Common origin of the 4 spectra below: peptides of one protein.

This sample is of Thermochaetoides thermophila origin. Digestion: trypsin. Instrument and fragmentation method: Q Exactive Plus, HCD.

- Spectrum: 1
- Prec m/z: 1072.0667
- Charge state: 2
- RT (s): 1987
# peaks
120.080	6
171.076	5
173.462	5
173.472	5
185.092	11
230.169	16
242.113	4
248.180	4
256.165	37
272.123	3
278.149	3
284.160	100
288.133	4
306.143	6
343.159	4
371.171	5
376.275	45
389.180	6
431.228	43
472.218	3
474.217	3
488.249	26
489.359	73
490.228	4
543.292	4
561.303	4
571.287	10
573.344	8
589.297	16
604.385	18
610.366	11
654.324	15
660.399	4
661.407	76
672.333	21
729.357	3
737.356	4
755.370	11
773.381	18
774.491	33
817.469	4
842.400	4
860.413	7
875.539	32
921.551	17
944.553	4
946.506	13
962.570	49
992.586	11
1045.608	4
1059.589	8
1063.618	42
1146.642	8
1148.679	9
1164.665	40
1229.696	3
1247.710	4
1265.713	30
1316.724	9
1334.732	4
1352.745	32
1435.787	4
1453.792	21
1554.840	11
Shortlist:
#1 [Acetyl]-AGLFGTTTSTTTSTLGDLK[TMT6plex] | 99%
Peak assignments: y1+ = 376.275, y2+ = 489.359, y3+ = 604.385, y4+ = 661.407, y5+ = 774.491, y6+ = 875.539, y7+ = 962.570, y8+ = 1063.618, y9+ = 1164.665, y10+ = 1265.713, y11+ = 1352.745, y12+ = 1453.792, y13+ = 1554.840, b2+ = 171.076, b3+ = 284.160, b4+ = 431.228, b5+ = 488.249, b6+ = 589.297, y7-H2O+ = 944.553, y8-H2O+ = 1045.608, y10-H2O+ = 1247.710, y11-H2O+ = 1334.732, y12-H2O+ = 1435.787, b6-H2O+ = 571.287, b7-H2O+ = 672.333, b8-H2O+ = 773.381, b9-H2O+ = 860.413, a3+ = 256.165, a6+ = 561.303, FGT-H2O internal = 288.133, FGT internal = 306.143, Imm-F = 120.080, tag ion = 230.169

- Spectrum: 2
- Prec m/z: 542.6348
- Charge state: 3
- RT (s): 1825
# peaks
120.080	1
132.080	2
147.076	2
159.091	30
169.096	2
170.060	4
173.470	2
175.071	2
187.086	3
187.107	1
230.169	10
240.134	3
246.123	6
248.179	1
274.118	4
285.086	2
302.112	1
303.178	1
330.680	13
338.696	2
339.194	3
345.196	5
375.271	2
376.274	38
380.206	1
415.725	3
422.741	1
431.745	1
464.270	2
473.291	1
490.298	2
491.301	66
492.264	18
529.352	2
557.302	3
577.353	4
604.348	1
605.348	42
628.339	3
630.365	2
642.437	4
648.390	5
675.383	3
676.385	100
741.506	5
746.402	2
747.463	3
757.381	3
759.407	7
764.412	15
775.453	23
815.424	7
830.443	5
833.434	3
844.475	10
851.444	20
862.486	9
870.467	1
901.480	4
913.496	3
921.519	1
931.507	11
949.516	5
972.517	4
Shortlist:
#1 [TMT6plex]-DFLAVSSWDK[TMT6plex] | 99%
Peak assignments: y1+ = 376.274, y2+ = 491.301, y3++ = 339.194, y4+ = 764.412, y5+ = 851.444, b1+ = 345.196, b2+ = 492.264, b3+ = 605.348, b4+ = 676.385, b5+ = 775.453, b6+ = 862.486, b7+ = 949.516, y2-H2O+ = 473.291, y3-NH3++ = 330.680, y4-H2O+ = 746.402, y5-H2O+ = 833.434, b6-H2O+ = 844.475, b7-H2O+ = 931.507, a2+ = 464.270, a3+ = 577.353, a4+ = 648.390, a5+ = 747.463, a7+ = 921.519, SS-CO internal = 147.076, VS-H2O internal = 169.096, SS internal = 175.071, VS internal = 187.107, SW-CO internal = 246.123, SW internal = 274.118, WD internal = 302.112, Imm-F = 120.080, Imm-W = 159.091, tag ion = 230.169

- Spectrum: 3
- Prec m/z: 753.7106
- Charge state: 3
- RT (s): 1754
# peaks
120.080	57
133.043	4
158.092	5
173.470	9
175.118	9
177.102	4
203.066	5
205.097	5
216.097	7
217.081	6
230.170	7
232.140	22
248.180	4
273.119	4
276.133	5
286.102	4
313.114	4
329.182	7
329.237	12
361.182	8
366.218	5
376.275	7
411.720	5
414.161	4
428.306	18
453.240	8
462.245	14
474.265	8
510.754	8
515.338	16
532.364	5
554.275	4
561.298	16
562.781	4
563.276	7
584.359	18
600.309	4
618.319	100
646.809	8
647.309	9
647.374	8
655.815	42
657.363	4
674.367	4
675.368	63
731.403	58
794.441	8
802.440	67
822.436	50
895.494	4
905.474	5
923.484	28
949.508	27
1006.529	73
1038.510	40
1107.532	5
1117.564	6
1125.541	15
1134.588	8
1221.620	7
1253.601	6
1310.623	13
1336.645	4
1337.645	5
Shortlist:
#1 [TMT6plex]-VVSC[Carbamidomethyl]FTDSQGFAIGSIEGR | 99%
Peak assignments: y1+ = 175.118, y2+ = 232.140, y3+ = 361.182, y4+ = 474.265, y5+ = 561.298, y6+ = 618.319, y7+ = 731.403, y8+ = 802.440, y9+ = 949.508, y10+ = 1006.529, y11+ = 1134.588, y12+ = 1221.620, y13+ = 1336.645, b1+ = 329.237, b2+ = 428.306, b3+ = 515.338, b4+ = 675.368, b5+ = 822.436, b6+ = 923.484, b7+ = 1038.510, b8+ = 1125.541, b9+ = 1253.601, b10+ = 1310.623, y1-NH3+ = 158.092, y6-H2O+ = 600.309, y11-NH3+ = 1117.564, b4-H2O+ = 657.363, b6-H2O+ = 905.474, b8-H2O+ = 1107.532, a4+ = 647.374, a5+ = 794.441, a6+ = 895.494, GF-CO internal = 177.102, DS internal = 203.066, GF internal = 205.097, SQ internal = 216.097, TD internal = 217.081, SQG internal = 273.119, GFA internal = 276.133, AIGS internal = 329.182, Imm-F = 120.080, Imm-C(cam) = 133.043, tag ion = 230.170, y13+ isotope = 1337.645

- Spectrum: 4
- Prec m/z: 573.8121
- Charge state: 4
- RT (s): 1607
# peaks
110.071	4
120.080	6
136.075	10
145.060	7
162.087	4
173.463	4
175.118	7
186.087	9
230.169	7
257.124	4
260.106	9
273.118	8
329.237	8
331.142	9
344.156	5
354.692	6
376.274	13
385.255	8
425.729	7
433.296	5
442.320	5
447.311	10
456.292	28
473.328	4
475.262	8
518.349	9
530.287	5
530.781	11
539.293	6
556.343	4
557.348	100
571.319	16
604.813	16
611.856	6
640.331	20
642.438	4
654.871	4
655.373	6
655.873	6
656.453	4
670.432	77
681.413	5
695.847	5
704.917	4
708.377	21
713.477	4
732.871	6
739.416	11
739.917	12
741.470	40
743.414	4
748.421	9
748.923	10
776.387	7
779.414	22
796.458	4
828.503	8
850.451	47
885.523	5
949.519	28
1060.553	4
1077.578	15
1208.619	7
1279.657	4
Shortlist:
#1 [TMT6plex]-VLDLASGQAMQVAAHDAPIR | 99%
Peak assignments: y1+ = 175.118, y3+ = 385.255, y4+ = 456.292, y5+ = 571.319, y6+ = 708.377, y6++ = 354.692, y7+ = 779.414, y8+ = 850.451, y8++ = 425.729, y9+ = 949.519, y9++ = 475.262, y10+ = 1077.578, y10++ = 539.293, y11+ = 1208.619, y11++ = 604.813, y12+ = 1279.657, y12++ = 640.331, y14++ = 732.871, y15++ = 776.387, b1+ = 329.237, b2+ = 442.320, b3+ = 557.348, b4+ = 670.432, b5+ = 741.470, b6+ = 828.503, b7+ = 885.523, y10-NH3+ = 1060.553, y10-H2O++ = 530.287, y10-NH3++ = 530.781, y13-NH3++ = 695.847, a4+ = 642.438, a5+ = 713.477, SG internal = 145.060, GQ internal = 186.087, GQA internal = 257.124, MQ internal = 260.106, SGQ internal = 273.118, QAM internal = 331.142, ASGQ internal = 344.156, Imm-H = 110.071, tag ion = 230.169

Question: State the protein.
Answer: mRNA export factor GLE2 (GLE2, G0SEA3, Chaetomium thermophilum).

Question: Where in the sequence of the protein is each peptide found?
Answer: AGLFGTTTSTTTSTLGDLK (2-20), DFLAVSSWDK (47-56), VLDLASGQAMQVAAHDAPIR (104-123), VVSCFTDSQGFAIGSIEGR (209-227).

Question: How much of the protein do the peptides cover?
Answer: 68 of 357 amino acid residues (19%).